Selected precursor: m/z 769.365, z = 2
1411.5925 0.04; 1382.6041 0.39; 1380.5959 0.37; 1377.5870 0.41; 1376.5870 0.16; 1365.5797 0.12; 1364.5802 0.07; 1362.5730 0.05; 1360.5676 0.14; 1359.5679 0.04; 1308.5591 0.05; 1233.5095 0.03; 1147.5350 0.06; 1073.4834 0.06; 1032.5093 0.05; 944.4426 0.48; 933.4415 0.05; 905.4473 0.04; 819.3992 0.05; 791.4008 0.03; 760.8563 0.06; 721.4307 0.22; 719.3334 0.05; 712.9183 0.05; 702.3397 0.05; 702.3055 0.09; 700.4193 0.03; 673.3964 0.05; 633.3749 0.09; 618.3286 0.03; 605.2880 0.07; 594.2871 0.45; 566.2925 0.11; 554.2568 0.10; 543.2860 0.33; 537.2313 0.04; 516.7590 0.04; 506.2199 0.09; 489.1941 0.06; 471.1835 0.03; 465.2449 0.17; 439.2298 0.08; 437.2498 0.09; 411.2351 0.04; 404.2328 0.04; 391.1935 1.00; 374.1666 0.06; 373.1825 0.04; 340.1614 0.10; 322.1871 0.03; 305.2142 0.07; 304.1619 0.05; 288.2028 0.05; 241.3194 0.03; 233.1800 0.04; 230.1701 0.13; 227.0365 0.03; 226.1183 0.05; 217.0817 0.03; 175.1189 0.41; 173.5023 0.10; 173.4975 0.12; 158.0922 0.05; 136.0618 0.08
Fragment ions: 175.12 y(1), 304.16 y(2), 391.19 y(3), 506.22 y(4), 605.29 y(5), 719.33 y(6), 944.44 y(8), 1073.48 y(9), 465.24 b(1), 594.29 b(2), 819.40 b(4), 933.44 b(5), 1032.51 b(6), 1147.54 b(7), 158.09 y(1)-17, 373.18 y(3)-18, 374.17 y(3)-17, 489.19 y(4)-17, 702.31 y(6)-17, 437.25 a(1), 566.29 a(2), 791.40 a(4), 905.45 a(5), 760.86 prec-17^2+, 217.08 int. SE, 226.12 int. PQ, 340.16 int. PQN, 439.23 int. PQNV, 554.26 int. PQNVD, 305.21 tag ion
Leading candidate: (tmtpro)-C(cam)EPQNVDSER
P(correct): 99%
Theoretical neutral mass: 1536.7163 Da
Bond coverage: 8 of 9
Protein match: BMP/retinoic acid-inducible neural-specific protein 1 (Brinp1, Q925T8)
Position in protein: 461-470
Observed mass: 1536.715 Da
Order not shown by the fragments: P3-Q4

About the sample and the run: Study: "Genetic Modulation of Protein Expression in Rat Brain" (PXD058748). The biological material was derived from Rattus norvegicus. The sample: material: whole brain. Peptides were generated by digestion with trypsin. Precursors were fragmented using HCD; instrument: Orbitrap Fusion.